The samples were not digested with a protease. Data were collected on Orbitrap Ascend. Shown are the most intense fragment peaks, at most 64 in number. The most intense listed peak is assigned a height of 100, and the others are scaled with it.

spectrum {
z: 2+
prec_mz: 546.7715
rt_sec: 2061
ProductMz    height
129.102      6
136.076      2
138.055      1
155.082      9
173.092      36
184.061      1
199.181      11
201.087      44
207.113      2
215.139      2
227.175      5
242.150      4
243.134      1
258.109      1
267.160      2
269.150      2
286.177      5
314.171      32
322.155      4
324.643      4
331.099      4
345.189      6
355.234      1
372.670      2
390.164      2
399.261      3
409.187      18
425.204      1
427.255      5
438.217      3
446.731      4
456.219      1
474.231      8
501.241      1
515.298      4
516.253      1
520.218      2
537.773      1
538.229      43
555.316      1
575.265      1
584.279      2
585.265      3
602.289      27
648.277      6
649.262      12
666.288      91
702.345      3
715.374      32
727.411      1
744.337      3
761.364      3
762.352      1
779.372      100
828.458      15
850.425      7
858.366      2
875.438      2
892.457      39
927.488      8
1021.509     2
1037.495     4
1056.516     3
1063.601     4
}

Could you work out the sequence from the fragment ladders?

Precursor: m/z 546.7715; charge: 2+; neutral mass: 1091.528 Da.

y-ion series, C-terminus onward, starting at 19.018 (water plus a proton):
y2 322.155: +303.137 = a mass that would fit M(+15.99) + R
y3 409.187: +87.032 = S
y4 538.229: +129.042 = E
y5 666.288: +128.059 = Q
y6 779.372: +113.084 = L/I
y7 892.457: +113.085 = L/I
What is left from the last y ion to MH+: 200.08 = a mass that would fit A + E, or C + P

b series, N-terminal residue first, counted from a proton (1.007):
b2 201.087: +200.080 = a mass that would fit A + E, or C + P
b3 314.171: +113.084 = L/I
b4 427.255: +113.084 = L/I
b5 555.316: +128.061 = Q
b 927.488: +372.172 = a gap consistent with W + W
Delta (MH+ - H2O - last b): 147.04 = M(+15.99)

b 927.488 plus y 322.155 differs from the neutral mass plus two protons by 156.10 = R

These steps get as far as (200.080 Da)LLQESRM(+15.99), leaving the gaps open. Read L as L or I.

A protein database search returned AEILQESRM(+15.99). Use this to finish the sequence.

AE accounts for the 200.080 gap (calc. 200.080).
Peptide mass: 1091.528 Da (calculated).

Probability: 99%
Matched peaks: a2 (173.092); IL-CO internal (199.181); b2 (201.087); EI-CO internal (215.139); IL internal (227.175); LQ internal (242.150); EI internal (243.134); QE internal (258.109); a3 (286.177); b3 (314.171); y2 (322.155); y5-H2O²⁺ (324.643); y3-CH4SO (345.189); ILQ internal (355.234); a4 (399.261); y3 (409.187); b4 (427.255); y7-NH3²⁺ (438.217); y7²⁺ (446.731); y4-CH4SO (474.231); QESR internal (501.241); y4-H2O (520.218); y4 (538.229); b5 (555.316); y5-CH4SO (602.289); y5-H2O (648.277); y5-NH3 (649.262); y5 (666.288); y6-CH4SO (715.374); y6-H2O (761.364); y6-NH3 (762.352); y6 (779.372); y7-CH4SO (828.458); y7-NH3 (875.438); y7 (892.457); b8 (927.488)